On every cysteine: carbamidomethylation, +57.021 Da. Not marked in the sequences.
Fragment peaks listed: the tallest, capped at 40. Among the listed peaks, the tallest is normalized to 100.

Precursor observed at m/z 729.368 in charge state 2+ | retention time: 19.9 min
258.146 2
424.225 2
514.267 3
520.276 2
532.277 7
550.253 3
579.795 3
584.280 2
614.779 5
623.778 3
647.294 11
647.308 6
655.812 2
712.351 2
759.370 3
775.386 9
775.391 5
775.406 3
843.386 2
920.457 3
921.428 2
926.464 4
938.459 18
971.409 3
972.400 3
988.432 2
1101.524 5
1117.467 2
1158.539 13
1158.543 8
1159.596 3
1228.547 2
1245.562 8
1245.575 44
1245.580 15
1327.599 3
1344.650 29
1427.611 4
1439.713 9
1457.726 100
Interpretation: LVSGYYKDQEQK
Confidence: 0.99
Also possible: none close
Molecular formula: C65H100N16O22; Calculated monoisotopic mass: 1456.7198 Da; Share of listed intensity explained: 73%; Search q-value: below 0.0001; Precursor neutral mass: 1456.721 Da; Order not fixed by the main ion series: Q9-K12
Identified fragments: {"1457.726": "p", "1245.575": "y10", "1344.650": "y11", "938.459": "y7", "647.294": "y5", "1158.543": "y9", "532.277": "y4", "647.308": "b11-H2O++", "614.779": "y10-NH3++", "1101.524": "y8", "775.391": "y6", "926.464": "b8", "514.267": "y4-H2O", "920.457": "y7-H2O", "921.428": "y7-NH3", "520.276": "b5", "1228.547": "y10-NH3", "258.146": "y2-NH3"}

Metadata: The sample was obtained from Chryseobacterium nematophagum. Sample conditions: material: culture supernatant (secreted proteins); genotype: wild type; time: overnight culture; extract: TCA precipitation. The proteins had been digested by trypsin. Tandem mass spectra were obtained on timsTOF HT.